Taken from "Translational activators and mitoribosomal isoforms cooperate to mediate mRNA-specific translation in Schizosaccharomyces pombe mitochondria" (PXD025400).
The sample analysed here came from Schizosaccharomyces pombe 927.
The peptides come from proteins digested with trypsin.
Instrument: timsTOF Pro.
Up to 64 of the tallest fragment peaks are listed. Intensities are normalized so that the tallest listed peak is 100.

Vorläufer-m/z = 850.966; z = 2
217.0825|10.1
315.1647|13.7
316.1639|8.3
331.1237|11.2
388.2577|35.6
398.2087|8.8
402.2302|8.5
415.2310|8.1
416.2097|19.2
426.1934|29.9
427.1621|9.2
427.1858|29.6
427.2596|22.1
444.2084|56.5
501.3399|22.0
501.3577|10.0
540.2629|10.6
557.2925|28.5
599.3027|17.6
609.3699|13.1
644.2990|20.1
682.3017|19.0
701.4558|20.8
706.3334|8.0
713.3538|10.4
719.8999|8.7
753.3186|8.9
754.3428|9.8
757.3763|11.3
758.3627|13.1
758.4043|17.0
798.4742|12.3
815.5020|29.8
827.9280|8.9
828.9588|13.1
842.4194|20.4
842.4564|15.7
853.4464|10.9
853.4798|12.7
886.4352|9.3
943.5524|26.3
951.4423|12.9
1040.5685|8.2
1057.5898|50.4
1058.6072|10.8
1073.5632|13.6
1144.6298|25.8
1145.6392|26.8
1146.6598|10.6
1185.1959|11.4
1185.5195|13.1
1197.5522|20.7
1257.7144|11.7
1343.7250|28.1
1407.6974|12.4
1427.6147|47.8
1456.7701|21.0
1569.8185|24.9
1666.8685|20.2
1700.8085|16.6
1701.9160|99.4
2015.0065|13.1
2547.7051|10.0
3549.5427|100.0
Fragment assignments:
444.2084 b(4)
1057.5898 y(9)
388.2577 y(3)
426.1934 b(4)-H2O
815.5020 y(7)
427.1858 b(4)-NH3
557.2925 b(5)
1145.6392 y(10) isotope
943.5524 y(8)
1144.6298 y(10)
1569.8185 y(14)-H2O
501.3399 y(4)
1456.7701 y(13)-NH3
701.4558 y(6)
842.4564 prec-NH3 2+
315.1647 b(3)
758.3627 b(7)
798.4742 y(7)-NH3
1257.7144 y(11)
331.1237 NSE internal
540.2629 b(5)-NH3
886.4352 b(8)
1040.5685 y(9)-NH3
Putative peptide: LNSEISNQNSLILQK
Match confidence: very strong, 99%
Runners-up: none
Modifications: none
Elemental formula: C72H125N21O26
Monoisotopic mass: 1699.9105 Da
Share of listed intensity explained: 41%
Protein match: GRIP and coiled-coil domain-containing protein C27D7.02c (SPAC27D7.02c, O42657)
Protein positions: 135-149
Taxon: Schizosaccharomyces pombe
Measured neutral mass: 1699.917 Da
Residues the ladder does not order: L1-S3, S10-L11, L13-K15